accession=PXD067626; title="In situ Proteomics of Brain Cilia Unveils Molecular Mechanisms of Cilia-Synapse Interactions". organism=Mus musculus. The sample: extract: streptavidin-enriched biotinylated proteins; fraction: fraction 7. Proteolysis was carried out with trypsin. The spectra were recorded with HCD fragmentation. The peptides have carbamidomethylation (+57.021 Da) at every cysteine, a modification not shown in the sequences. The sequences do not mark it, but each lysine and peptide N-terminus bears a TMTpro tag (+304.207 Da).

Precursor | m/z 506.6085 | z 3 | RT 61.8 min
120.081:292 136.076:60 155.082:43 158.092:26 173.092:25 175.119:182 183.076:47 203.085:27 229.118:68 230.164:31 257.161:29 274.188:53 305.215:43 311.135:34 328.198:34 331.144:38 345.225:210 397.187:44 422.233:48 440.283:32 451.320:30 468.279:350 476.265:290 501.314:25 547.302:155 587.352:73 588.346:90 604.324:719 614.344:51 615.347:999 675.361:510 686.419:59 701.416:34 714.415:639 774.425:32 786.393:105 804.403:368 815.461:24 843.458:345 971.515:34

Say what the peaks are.
immonium F at 120.081 | immonium Y at 136.076 | y1-NH3 at 158.092 | y1 at 175.119 | int(AM) at 203.085 | int(VE) at 229.118 | y2-NH3 at 257.161 | y2 at 274.188 | whole tag at 305.215 | y3-NH3 at 328.198 | int(AGAM) at 331.144 | y3 at 345.225 | a1 at 440.283 | b1 at 468.279 | y4 at 476.265 | y5 at 547.302 | a2 at 587.352 | y6 at 604.324 | b2 at 615.347 | y7 at 675.361 | a3 at 686.419 | b3 at 714.415 | y8-H2O at 786.393 | y8 at 804.403 | a4 at 815.461 | b4 at 843.458 | b6 at 971.515

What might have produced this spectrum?
YFVEAGAMAVR (99%)

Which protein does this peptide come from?
T-complex protein 1 subunit alpha (Tcp1, P11983), residues 299 to 309 (shared; other genes: 1).

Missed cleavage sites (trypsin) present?
Missed cleavages: none.